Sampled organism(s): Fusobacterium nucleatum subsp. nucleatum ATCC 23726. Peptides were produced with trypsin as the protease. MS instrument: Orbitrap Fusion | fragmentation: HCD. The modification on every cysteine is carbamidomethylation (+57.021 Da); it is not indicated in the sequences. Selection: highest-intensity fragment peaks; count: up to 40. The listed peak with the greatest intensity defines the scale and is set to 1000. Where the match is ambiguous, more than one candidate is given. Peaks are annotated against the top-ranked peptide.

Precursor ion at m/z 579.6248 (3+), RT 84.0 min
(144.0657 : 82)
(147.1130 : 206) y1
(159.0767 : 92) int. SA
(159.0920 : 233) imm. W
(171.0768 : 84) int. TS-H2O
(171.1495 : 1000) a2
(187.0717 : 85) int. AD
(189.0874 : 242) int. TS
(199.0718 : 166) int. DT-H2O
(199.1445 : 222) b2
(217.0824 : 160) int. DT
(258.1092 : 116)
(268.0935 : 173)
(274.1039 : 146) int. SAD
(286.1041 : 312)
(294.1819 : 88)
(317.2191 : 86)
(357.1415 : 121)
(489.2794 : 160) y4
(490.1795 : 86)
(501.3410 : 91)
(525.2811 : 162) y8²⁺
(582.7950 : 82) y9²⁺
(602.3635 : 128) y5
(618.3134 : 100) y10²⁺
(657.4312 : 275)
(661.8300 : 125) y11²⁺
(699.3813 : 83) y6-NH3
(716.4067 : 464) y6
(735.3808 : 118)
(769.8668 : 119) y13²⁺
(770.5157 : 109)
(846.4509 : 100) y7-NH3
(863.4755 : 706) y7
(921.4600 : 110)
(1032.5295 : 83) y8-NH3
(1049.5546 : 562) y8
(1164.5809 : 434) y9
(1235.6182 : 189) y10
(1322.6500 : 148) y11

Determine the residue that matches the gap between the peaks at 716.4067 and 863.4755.
Measured gap 147.0688 versus residue mass 147.0684: a match to phenylalanine (F).

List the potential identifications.
VVDTSADWFNIRGEK
Reliability: near certain, 99%
Runners-up: none
Likely interfering peptide: AGEEIGVALGIK/2 at m/z 578.83, with 258.1092 is b3 | 317.2191 is y3 | 501.3410 is y5 | 657.4312 is y7 | 770.5157 is y8